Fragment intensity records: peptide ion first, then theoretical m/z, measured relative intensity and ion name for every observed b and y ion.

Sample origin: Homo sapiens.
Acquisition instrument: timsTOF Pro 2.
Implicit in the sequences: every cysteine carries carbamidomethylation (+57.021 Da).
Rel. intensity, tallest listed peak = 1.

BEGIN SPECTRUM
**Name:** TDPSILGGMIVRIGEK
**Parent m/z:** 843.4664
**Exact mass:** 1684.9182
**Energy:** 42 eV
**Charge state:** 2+
mz;Relative;Ion
333.1768;1.00;y(3)
1372.7981;0.98;y(13)
1059.5979;0.86;y(10)
401.1667;0.77;b(4)
602.3621;0.74;y(5)
1172.6820;0.74;y(11)
1084.5707;0.65;b(11)
701.4304;0.58;y(6)
872.4182;0.56;b(9)
514.2507;0.51;b(5)
627.3348;0.50;b(6)
1002.5765;0.44;y(9)
684.3563;0.42;b(7)
1285.7661;0.39;y(12)
945.5550;0.33;y(8)
814.5145;0.30;y(7)
1240.6719;0.27;b(12)
1469.8508;0.26;y(14)
446.2609;0.25;y(4)
1410.7773;0.23;b(14)
985.5023;0.21;b(10)
741.3777;0.19;b(8)
1353.7559;0.16;b(13)
276.1554;0.05;y(2)
END SPECTRUM

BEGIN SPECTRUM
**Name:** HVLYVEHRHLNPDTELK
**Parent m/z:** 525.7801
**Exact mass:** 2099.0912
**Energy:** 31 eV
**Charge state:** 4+
mz;Relative;Ion
586.3096;1.00;b(9)++
642.8516;0.76;b(10)++
517.7802;0.68;b(8)++
605.3141;0.63;y(5)
741.3930;0.58;b(6)
351.6871;0.52;y(6)++
513.2820;0.45;b(4)
612.3504;0.44;b(5)
699.8731;0.44;b(11)++
260.1969;0.40;y(2)
389.2395;0.39;y(3)
702.3668;0.37;y(6)
816.4098;0.34;y(7)
805.9130;0.34;b(13)++
490.2871;0.32;y(4)
350.2187;0.21;b(3)
END SPECTRUM

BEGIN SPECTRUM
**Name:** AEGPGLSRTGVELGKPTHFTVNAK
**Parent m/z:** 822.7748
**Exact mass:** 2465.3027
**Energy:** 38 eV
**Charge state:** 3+
mz;Relative;Ion
507.7720;1.00;y(9)++
412.1827;0.78;b(5)
1014.5367;0.74;y(9)
408.7218;0.73;y(7)++
1133.6188;0.61;y(22)++
600.3302;0.59;y(11)++
825.9441;0.56;b(17)++
656.8723;0.56;y(12)++
1068.0658;0.55;b(21)++
1160.6058;0.52;b(23)++
770.9277;0.51;y(14)++
1324.6855;0.49;b(14)
775.4203;0.48;b(16)++
662.8464;0.46;b(14)++
1025.5375;0.43;b(11)
634.3357;0.37;b(13)++
679.3774;0.35;y(6)
926.4690;0.33;b(10)
1199.6531;0.32;y(11)
1125.0873;0.31;b(22)++
1267.6641;0.29;b(13)
1154.5801;0.25;b(12)
726.8939;0.24;b(15)++
816.4363;0.20;y(7)
1452.7805;0.19;b(15)
END SPECTRUM